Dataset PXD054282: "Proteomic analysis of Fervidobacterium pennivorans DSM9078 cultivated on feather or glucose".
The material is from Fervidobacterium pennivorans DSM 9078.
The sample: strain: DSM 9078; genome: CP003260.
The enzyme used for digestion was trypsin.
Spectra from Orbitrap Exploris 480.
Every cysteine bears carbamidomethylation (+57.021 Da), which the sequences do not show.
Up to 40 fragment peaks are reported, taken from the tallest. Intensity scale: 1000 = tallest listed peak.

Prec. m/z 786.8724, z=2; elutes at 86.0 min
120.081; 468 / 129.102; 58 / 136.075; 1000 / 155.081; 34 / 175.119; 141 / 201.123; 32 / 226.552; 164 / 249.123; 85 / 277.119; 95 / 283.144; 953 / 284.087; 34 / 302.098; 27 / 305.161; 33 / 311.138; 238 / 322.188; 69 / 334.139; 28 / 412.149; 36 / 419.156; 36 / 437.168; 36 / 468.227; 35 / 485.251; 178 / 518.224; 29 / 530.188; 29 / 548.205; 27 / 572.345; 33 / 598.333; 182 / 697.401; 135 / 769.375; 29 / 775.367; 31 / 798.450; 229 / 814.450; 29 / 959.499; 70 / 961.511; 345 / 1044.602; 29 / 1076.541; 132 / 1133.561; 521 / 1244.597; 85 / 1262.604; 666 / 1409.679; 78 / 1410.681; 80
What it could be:
1. YFEGDYTVIYFR	more likely than not, 75%
2. YFEGDYTVLYFR	less likely, 25%
Neutral mass: 1571.730 Da
Peak labels, taking the likeliest candidate: immonium F (120.081) | immonium Y (136.075) | y1 (175.119) | int(TV) (201.123) | int(FE-CO) (249.123) | int(FE) (277.119) | a2 (283.144) | int(EGD-H2O) (284.087) | int(EGD) (302.098) | y2-NH3 (305.161) | b2 (311.138) | y2 (322.188) | int(FEG) (334.139) | int(GDYT) (437.168) | y3-NH3 (468.227) | y3 (485.251) | y4 (598.333) | y5 (697.401) | y6 (798.450) | y7 (961.511) | y8 (1076.541) | y9 (1133.561) | y10-H2O (1244.597) | y10 (1262.604) | y11 (1409.679) | y11 iso1 (1410.681)